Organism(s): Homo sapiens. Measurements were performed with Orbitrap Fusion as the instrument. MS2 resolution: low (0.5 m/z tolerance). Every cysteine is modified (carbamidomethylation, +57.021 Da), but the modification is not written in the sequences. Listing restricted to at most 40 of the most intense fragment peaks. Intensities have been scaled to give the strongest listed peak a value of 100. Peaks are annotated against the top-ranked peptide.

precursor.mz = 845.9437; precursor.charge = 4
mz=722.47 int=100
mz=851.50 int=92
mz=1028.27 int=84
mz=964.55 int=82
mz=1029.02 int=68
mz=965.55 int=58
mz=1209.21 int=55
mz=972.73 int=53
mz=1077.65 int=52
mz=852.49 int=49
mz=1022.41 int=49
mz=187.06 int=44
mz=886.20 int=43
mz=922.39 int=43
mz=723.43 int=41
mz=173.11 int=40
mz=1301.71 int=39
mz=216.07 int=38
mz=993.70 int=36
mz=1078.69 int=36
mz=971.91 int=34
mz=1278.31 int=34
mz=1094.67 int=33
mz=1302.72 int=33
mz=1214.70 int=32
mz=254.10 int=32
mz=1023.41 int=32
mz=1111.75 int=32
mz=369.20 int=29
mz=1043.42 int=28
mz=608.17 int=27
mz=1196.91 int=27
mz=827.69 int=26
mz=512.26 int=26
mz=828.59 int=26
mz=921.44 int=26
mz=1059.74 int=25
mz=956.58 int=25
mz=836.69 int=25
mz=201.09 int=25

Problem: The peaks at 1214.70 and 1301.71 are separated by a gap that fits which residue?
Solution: Delta = 87.01; match: serine (S) (residue mass 87.03).

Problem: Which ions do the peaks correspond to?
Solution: y5 (512.26), y7 (722.47), y8 (851.50), y9 (964.55), y10 (1077.65), y11 (1214.70), y11++ (608.17), y12 (1301.71), y15++ (836.69), y16++ (886.20), y17++ (921.44), y18++ (971.91), y19++ (1029.02), y26+++ (956.58), b2 (187.06), y15-H2O++ (827.69), b4-H2O (369.20), y29-H2O+++ or y10-H2O (1059.74), y7 isotope (723.43), y8 isotope (852.49), y10 isotope (1078.69), y12 isotope (1302.72)

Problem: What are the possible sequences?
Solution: EGISQEALHTQMLTAVQEISHLIEPLANAAR(+10.01)
Chance of being right: 99%
Competing matches: none

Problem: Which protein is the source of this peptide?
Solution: Talin-1 (TLN1, Q9Y490), residues 1691 to 1721.